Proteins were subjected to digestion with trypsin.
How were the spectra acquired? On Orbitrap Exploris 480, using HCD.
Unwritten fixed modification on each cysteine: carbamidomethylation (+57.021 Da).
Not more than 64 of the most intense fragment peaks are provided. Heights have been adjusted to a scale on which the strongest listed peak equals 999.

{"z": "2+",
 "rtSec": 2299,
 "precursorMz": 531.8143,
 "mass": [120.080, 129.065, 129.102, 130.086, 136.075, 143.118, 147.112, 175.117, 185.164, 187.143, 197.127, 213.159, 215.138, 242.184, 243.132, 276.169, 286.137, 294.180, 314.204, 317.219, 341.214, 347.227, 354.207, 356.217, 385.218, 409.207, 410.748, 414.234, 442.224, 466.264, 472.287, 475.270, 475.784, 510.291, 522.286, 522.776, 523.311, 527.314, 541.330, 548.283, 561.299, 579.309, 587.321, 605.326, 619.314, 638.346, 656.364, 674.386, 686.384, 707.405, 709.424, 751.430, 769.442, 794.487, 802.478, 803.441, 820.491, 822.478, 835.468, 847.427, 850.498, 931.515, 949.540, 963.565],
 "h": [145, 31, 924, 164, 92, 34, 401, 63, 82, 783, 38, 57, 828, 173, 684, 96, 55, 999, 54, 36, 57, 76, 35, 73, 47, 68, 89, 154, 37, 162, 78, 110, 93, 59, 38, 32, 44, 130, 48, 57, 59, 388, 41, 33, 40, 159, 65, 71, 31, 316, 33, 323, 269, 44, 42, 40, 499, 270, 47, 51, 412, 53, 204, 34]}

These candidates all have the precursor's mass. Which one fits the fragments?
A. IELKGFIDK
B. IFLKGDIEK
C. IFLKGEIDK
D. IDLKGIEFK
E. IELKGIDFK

E; IELKGIDFK. Number of matched b and y ions: 12 for A, 5 for B, 4 for C, 6 for D and 15 for E.

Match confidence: confident
Annotation: 120.080 immonium F; 129.102 y1-H2O; 130.086 y1-NH3; 147.112 y1; 215.138 a2; 242.184 internal-LK; 243.132 b2; 276.169 y2-H2O; 286.137 internal-GID; 294.180 y2; 354.207 y6++; 356.217 b3; 409.207 y3; 410.748 y7++; 414.234 internal-KGID; 466.264 y8-H2O++; 475.270 y8++; 522.286 y4; 541.330 b5; 561.299 y5-H2O; 579.309 y5; 707.405 y6; 751.430 b7-H2O; 769.442 b7; 802.478 y7-H2O; 820.491 y7; 931.515 y8-H2O; 949.540 y8